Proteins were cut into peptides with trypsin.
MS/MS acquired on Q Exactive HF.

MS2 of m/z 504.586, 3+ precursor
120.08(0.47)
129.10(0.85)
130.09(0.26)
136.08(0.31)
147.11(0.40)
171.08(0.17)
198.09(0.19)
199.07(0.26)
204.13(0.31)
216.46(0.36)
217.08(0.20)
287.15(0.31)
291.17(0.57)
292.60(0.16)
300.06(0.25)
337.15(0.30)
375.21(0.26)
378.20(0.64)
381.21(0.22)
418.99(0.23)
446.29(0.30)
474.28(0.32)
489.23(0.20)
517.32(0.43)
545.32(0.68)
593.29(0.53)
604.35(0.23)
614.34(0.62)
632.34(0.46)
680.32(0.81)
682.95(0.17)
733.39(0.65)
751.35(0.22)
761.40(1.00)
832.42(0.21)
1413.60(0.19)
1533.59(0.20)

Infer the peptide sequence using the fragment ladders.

The precursor at m/z 504.586, charge 3+, has a neutral mass of 1510.736 Da.

In the y series, reading runs from the C-terminus and begins at water plus a proton (19.018):
y1 147.11: +128.09 = K
y2 204.13: +57.02 = G
y3 291.17: +87.04 = S
y4 378.20: +87.03 = S
y6 593.29: +215.09 = a gap consistent with N + T, or Q + S
y7 680.32: +87.03 = S
y8 751.35: +71.03 = A
Remainder from the last y ion to MH+: 760.39 = an open gap

b ions, from the N-terminus, starting at a proton (1.007):
b 375.21: +374.20 = an open gap
b 474.28: +99.07 = V
b 545.32: +71.04 = A
b 632.34: +87.02 = S
b 761.40: +129.06 = E
b 832.42: +71.02 = A

The steps fix {374.20}VASEAS{215.09}SSGK, where a mass stands for residues that they leave open.

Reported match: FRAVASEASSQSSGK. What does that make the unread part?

374.20 = FRA (calculated 374.207)
215.09 = SQ (calculated 215.091)
Total: 1510.738 Da calculated, 1510.736 Da from the precursor.

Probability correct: 99%
Matched peaks: 761.40 = b(7), 129.10 = y(1)-H2O, 680.32 = y(7), 545.32 = b(5), 378.20 = y(4), 614.34 = b(6)-H2O, 291.17 = y(3), 593.29 = y(6), 120.08 = imm F, 632.34 = b(6), 517.32 = a(5), 147.11 = y(1), 474.28 = b(4), 287.15 = b(2)-NH3, 204.13 = y(2), 446.29 = a(4), 130.09 = y(1)-NH3, 375.21 = b(3), 199.07 = internal SE-H2O, 604.35 = a(6), 751.35 = y(8), 832.42 = b(8), 489.23 = y(5)-NH3, 217.08 = internal SE